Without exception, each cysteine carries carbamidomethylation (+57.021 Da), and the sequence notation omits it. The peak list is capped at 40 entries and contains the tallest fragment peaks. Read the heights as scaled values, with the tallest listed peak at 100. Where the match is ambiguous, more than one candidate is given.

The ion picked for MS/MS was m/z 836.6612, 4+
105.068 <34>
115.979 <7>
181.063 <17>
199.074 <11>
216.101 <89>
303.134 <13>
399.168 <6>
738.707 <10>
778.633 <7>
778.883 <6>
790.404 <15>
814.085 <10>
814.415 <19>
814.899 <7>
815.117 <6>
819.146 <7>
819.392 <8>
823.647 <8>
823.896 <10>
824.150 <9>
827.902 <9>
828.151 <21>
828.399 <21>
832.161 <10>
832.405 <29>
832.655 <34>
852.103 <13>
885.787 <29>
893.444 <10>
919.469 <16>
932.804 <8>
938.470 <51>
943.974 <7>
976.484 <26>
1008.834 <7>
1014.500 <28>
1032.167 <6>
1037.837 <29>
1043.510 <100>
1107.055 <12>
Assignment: SQSNNGTTNARPQTTGTGTTRPQSNGPAASNNR (90%)
Mods: none; Elemental formula: C129H215N51O54; Calculated monoisotopic mass: 3342.5645 Da; Error: +15.3 ppm; Share of listed intensity explained: 70%; Bond coverage: 14 of 32; Organism: Carnobacterium divergens; Precursor neutral mass: 3342.616 Da; Order not fixed by the main ion series: P12-T14, G16-T17, G18-R33
Peaks accounted for:
199.07 → b_2-NH3
216.10 → b_2
303.13 → b_3
399.17 → b_4-H2O
790.40 → y_23+++
814.09 → y_24+++
814.42 → y_16++
814.90 → y_32++++
832.16 → precursor-H2O++++
832.41 → precursor-NH3++++
832.66 → precursor-NH3++++ 13C
852.10 → y_25+++
885.79 → y_26+++
893.44 → y_18++
919.47 → y_27+++
938.47 → y_28+++
943.97 → y_19++
976.48 → y_29+++
1014.50 → y_30+++
1043.51 → y_31+++
1107.06 → y_22++

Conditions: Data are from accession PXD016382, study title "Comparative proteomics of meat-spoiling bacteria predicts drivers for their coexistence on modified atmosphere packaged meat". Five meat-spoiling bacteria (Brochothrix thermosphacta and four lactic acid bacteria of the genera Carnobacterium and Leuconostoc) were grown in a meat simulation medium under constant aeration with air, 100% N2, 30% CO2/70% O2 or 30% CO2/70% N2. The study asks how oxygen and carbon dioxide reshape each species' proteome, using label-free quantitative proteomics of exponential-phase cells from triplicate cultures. The sample: material: bacterial cells; medium: meat simulation medium; time: exponential growth phase. Protein cleavage by trypsin. How were the spectra acquired? On Q Exactive HF-X, using HCD.